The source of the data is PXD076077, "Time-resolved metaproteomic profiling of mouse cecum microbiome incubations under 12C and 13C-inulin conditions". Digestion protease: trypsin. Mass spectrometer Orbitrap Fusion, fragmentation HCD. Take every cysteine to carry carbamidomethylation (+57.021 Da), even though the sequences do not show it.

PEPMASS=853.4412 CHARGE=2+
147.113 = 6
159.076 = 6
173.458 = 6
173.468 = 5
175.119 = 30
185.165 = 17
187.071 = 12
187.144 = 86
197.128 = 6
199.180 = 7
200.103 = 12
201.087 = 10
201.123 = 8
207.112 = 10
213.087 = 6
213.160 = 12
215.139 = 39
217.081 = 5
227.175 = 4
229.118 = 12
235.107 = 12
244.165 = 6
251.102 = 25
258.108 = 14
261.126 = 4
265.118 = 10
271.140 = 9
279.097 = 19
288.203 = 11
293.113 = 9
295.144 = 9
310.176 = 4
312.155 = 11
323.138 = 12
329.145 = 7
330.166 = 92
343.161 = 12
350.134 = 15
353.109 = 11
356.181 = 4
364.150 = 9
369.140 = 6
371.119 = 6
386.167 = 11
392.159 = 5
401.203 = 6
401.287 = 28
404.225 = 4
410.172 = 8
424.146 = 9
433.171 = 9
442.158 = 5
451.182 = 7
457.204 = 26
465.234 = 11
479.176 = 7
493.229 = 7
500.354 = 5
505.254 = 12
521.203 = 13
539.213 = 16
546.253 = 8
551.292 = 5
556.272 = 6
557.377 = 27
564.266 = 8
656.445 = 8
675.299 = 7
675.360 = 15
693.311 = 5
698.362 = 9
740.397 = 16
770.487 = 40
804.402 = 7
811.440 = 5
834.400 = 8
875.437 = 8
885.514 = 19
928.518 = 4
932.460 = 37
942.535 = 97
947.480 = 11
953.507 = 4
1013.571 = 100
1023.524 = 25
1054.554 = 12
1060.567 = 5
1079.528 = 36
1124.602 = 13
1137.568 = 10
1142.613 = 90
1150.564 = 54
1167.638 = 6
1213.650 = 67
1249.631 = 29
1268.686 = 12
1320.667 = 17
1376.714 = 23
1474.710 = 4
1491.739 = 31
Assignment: TLDYAEAGDNVGVLLR 99%
Modified residues: none; Molecular formula: C74H120N20O26; Order not fixed by the main ion series: T1-L2
Matched peaks: 175.12 y1 +R | 288.20 y2 +L | 401.29 y3 +L | 500.35 y4 +V | 557.38 y5 +G | 656.45 y6 +V | 770.49 y7 +N | 885.51 y8 +D | 942.54 y9 +G | 1013.57 y10 +A | 1142.61 y11 +E | 1213.65 y12 +A | 1376.71 y13 +Y | 1491.74 y14 +D | 215.14 b2 +TL | 330.17 b3 +D | 493.23 b4 +Y | 564.27 b5 +A | 693.31 b6 +E | 1124.60 y11-H2O | 1474.71 y14-NH3 | 197.13 b2-H2O | 312.16 b3-H2O | 546.25 b5-H2O | 675.30 b6-H2O | 187.14 a2 | 465.23 a4 | 185.17 VL-CO internal | 199.18 LL-CO internal | 201.09 AE internal | 201.12 LD-CO internal | 207.11 YA-CO internal | 213.16 VL internal | 227.18 LL internal | 229.12 LD internal | 235.11 YA internal | 251.10 DY-CO internal | 258.11 EAG internal | 271.14 NVG internal | 279.10 DY internal | 329.15 DNV internal | 350.13 DYA internal | 364.15 YAE internal | 386.17 GDNV internal | 479.18 DYAE internal